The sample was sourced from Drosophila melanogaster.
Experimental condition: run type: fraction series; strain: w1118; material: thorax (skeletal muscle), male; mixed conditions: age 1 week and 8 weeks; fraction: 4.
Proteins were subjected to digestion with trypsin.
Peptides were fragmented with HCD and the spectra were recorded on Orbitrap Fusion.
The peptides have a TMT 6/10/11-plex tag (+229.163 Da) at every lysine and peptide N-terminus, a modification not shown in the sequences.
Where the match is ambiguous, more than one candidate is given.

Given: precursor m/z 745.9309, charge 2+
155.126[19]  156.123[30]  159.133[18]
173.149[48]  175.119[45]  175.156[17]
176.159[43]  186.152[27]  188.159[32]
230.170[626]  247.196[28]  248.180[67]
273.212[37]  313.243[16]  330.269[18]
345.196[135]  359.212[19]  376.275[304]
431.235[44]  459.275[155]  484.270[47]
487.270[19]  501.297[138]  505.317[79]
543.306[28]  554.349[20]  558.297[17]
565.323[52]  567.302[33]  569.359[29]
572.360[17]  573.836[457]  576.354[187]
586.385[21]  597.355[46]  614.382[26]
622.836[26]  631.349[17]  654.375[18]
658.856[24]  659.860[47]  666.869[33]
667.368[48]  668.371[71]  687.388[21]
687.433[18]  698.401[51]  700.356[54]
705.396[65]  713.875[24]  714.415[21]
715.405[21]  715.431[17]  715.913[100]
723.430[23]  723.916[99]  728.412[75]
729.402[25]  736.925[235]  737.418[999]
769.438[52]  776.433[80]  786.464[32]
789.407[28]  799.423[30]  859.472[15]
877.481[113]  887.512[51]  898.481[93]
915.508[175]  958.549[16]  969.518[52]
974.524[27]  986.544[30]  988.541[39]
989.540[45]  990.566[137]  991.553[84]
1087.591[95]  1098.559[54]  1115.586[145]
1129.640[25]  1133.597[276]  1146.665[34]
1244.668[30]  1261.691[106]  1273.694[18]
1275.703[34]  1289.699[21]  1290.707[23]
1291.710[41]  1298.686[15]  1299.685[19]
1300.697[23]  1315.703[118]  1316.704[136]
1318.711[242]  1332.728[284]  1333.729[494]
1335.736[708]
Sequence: DRLTAEAEK
Estimated confidence: 99%
Modifications: only the fixed ones; Error: -2.2 ppm; Explained intensity: 52%; Backbone bonds with an ion: 8 of 8; Species: Drosophila melanogaster; Order taken from the database: none
Peak assignments: 230.170 is whole tag, 345.196 is b1, 376.275 is y1, 484.270 is b2-NH3, 487.270 is y7-NH3^2+, 501.297 is b2, 505.317 is y2, 558.297 is b8^2+, 565.323 is y8-NH3^2+, 573.836 is y8^2+, 576.354 is y3, 586.385 is a3, 597.355 is b3-NH3, 614.382 is b3, 687.388 is y4-H2O, 687.433 is a4, 698.401 is b4-NH3, 705.396 is y4, 715.431 is b4, 736.925 is parent-H2O^2+, 737.418 is parent-NH3^2+, 769.438 is b5-NH3, 776.433 is y5, 786.464 is b5, 859.472 is y6-H2O, 877.481 is y6, 887.512 is a6, 898.481 is b6-NH3, 915.508 is b6, 958.549 is a7, 969.518 is b7-NH3, 986.544 is b7, 990.566 is y7, 1087.591 is a8, 1098.559 is b8-NH3, 1115.586 is b8, 1129.640 is y8-NH3, 1146.665 is y8